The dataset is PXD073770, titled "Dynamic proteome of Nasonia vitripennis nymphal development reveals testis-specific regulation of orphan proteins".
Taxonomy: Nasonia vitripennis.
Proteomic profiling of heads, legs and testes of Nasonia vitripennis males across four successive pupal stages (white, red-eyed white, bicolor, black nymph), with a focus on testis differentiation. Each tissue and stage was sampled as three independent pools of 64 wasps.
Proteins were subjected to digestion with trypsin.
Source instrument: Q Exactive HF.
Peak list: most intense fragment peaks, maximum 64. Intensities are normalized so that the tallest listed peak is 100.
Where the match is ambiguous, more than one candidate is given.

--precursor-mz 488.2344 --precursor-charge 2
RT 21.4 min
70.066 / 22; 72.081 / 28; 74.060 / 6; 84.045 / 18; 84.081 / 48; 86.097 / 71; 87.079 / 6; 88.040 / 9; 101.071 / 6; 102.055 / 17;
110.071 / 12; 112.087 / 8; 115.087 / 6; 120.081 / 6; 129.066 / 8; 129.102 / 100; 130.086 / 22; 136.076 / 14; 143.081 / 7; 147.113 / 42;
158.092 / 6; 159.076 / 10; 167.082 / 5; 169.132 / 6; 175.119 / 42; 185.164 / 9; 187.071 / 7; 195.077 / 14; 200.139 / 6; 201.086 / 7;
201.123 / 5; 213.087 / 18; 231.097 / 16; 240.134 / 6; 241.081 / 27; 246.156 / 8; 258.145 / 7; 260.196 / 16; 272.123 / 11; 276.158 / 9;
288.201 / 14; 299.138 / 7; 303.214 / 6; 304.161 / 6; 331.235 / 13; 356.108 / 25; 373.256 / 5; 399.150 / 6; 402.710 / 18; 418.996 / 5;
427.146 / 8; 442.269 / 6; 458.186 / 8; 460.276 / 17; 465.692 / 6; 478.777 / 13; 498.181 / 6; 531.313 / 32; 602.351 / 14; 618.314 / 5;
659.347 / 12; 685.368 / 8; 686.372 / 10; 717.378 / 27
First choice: EEDAAEAIK
Estimated confidence: secure
Modified residues: none
Mass error: -1.4 ppm
Explained intensity: 57%
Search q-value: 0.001
Identified fragments:
70.066 / 22 (unassigned); 72.081 / 28 (unassigned); 74.060 / 6 (unassigned); 84.045 / 18 (immonium E-H2O); 84.081 / 48 (immonium K-NH3); 86.097 / 71 (immonium L/I); 87.079 / 6 (unassigned); 88.040 / 9 (immonium D); 101.071 / 6 (unassigned); 102.055 / 17 (a_1);
110.071 / 12 (unassigned); 112.087 / 8 (unassigned); 115.087 / 6 (unassigned); 120.081 / 6 (unassigned); 129.066 / 8 (unassigned); 129.102 / 100 (y_1-H2O); 130.086 / 22 (y_1-NH3); 136.076 / 14 (unassigned); 143.081 / 7 (unassigned); 147.113 / 42 (y_1);
158.092 / 6 (unassigned); 159.076 / 10 (unassigned); 167.082 / 5 (unassigned); 169.132 / 6 (unassigned); 175.119 / 42 (unassigned); 185.164 / 9 (unassigned); 187.071 / 7 (unassigned); 195.077 / 14 (unassigned); 200.139 / 6 (unassigned); 201.086 / 7 (unassigned);
201.123 / 5 (unassigned); 213.087 / 18 (unassigned); 231.097 / 16 (a_2); 240.134 / 6 (unassigned); 241.081 / 27 (b_2-H2O); 246.156 / 8 (unassigned); 258.145 / 7 (unassigned); 260.196 / 16 (y_2); 272.123 / 11 (internal AAE); 276.158 / 9 (unassigned);
288.201 / 14 (unassigned); 299.138 / 7 (unassigned); 303.214 / 6 (unassigned); 304.161 / 6 (unassigned); 331.235 / 13 (y_3); 356.108 / 25 (b_3-H2O); 373.256 / 5 (unassigned); 399.150 / 6 (unassigned); 402.710 / 18 (unassigned); 418.996 / 5 (unassigned);
427.146 / 8 (b_4-H2O); 442.269 / 6 (y_4-H2O); 458.186 / 8 (unassigned); 460.276 / 17 (y_4); 465.692 / 6 (unassigned); 478.777 / 13 (unassigned); 498.181 / 6 (b_5-H2O); 531.313 / 32 (y_5); 602.351 / 14 (y_6); 618.314 / 5 (unassigned);
659.347 / 12 (unassigned); 685.368 / 8 (unassigned); 686.372 / 10 (unassigned); 717.378 / 27 (y_7)